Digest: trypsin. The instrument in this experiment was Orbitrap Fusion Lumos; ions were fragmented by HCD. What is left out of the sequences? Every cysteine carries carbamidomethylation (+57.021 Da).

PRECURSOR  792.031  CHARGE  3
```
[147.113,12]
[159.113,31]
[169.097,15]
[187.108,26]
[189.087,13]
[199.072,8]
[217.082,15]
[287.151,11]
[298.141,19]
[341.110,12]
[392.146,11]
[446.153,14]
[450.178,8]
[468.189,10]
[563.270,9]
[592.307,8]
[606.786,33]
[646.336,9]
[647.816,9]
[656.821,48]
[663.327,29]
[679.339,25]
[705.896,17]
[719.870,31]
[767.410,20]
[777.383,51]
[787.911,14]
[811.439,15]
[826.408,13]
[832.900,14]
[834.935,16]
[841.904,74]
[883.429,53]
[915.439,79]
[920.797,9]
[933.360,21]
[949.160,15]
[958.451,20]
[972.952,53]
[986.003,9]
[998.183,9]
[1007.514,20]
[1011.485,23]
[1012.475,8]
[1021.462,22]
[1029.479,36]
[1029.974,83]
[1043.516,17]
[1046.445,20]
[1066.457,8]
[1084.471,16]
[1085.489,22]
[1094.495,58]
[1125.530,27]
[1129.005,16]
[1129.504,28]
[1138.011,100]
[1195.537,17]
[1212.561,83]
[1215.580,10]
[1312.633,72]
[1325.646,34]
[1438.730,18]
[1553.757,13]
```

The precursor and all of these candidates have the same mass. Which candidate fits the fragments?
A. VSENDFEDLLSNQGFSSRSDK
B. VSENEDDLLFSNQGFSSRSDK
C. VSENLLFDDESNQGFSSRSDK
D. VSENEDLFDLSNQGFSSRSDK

Answer: A
Matched b and y ions stand at 23 for A, 15 for B, 15 for C and 17 for D.

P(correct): 99%
Ion assignments: y1+ at 147.113, y5+ at 592.307, y6+ at 679.339, y7+ at 826.408, y8+ at 883.429, y9+ at 1011.485, y10+ at 1125.530, y10++ at 563.270, y11+ at 1212.561, y11++ at 606.786, y12+ at 1325.646, y12++ at 663.327, y13+ at 1438.730, y13++ at 719.870, y14+ at 1553.757, y14++ at 777.383, y15++ at 841.904, y16++ at 915.439, y17++ at 972.952, y18++ at 1029.974, y19++ at 1094.495, y20++ at 1138.011, b2+ at 187.108, y11-NH3+ at 1195.537, y15-H2O++ at 832.900, y18-NH3++ at 1021.462, y19-H2O++ at 1085.489, y20-H2O++ at 1129.005, y20-NH3++ at 1129.504, b2-H2O+ at 169.097, b3-H2O+ at 298.141, a2+ at 159.113, int. SE-CO at 189.087, int. SE-H2O at 199.072, int. SE at 217.082, int. DFE at 392.146, int. SEND at 446.153